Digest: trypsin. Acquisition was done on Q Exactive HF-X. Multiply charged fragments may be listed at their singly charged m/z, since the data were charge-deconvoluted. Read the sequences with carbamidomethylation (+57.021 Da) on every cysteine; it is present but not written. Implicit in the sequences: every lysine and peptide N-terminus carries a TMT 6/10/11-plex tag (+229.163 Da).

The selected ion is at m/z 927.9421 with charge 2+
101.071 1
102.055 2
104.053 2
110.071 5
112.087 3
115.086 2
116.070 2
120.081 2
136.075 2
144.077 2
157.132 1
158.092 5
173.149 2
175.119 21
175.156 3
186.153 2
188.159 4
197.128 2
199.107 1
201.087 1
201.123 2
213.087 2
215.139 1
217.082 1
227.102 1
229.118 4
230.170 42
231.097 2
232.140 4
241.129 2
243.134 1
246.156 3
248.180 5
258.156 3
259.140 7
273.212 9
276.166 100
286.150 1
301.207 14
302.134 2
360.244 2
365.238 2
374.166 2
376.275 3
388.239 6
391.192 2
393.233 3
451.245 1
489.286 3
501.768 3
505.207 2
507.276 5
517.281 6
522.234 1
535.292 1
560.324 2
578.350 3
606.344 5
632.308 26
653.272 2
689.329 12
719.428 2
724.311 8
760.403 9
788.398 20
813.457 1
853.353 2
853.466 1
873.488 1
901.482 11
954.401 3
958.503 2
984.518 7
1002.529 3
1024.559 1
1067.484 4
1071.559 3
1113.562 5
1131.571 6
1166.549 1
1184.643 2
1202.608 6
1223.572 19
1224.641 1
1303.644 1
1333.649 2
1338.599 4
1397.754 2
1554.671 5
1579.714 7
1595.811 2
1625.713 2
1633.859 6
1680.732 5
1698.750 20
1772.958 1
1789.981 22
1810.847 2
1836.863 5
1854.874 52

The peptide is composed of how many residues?
Residue count: 15.

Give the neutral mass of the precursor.
With 1.00728 as the proton mass, (m/z − 1.00728) × 2 = 1853.870 Da.

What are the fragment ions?
102.06 is immonium E, 104.05 is immonium M, 112.09 is immonium R-NH3, 158.09 is y1-NH3, 175.12 is y1, 197.13 is int LT-H2O, 201.09 is int EA, 213.09 is int TE-H2O, 215.14 is int LT, 217.08 is int SE, 230.17 is cleaved tag, 231.10 is int TE, 258.16 is y2-H2O, 259.14 is y2-NH3, 273.21 is a1, 276.17 is y2, 301.21 is b1, 302.13 is int TEA, 360.24 is a2, 374.17 is y3-NH3, 388.24 is b2, 391.19 is y3, 489.29 is a3, 505.21 is y4-NH3, 517.28 is b3, 522.23 is y4, 632.31 is b4, 653.27 is y5, 689.33 is b5, 724.31 is y6, 760.40 is a6, 788.40 is b6, 853.35 is y7, 873.49 is a7, 901.48 is b7, 954.40 is y8, 984.52 is b8-H2O, 1002.53 is b8, 1067.48 is y9, 1113.56 is b9-H2O, 1131.57 is b9, 1166.55 is y10, 1202.61 is b10, 1223.57 is y11, 1333.65 is b11, 1338.60 is y12, 1554.67 is y14, 1579.71 is b13, 1854.87 is prec

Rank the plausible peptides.
ASEDGVLTEAMMDTR
Confidence in the match: 99%
Other candidates: none

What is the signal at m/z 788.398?
m/z 788.398 = b6; the first 6 residues (ASEDGV), charge 1+.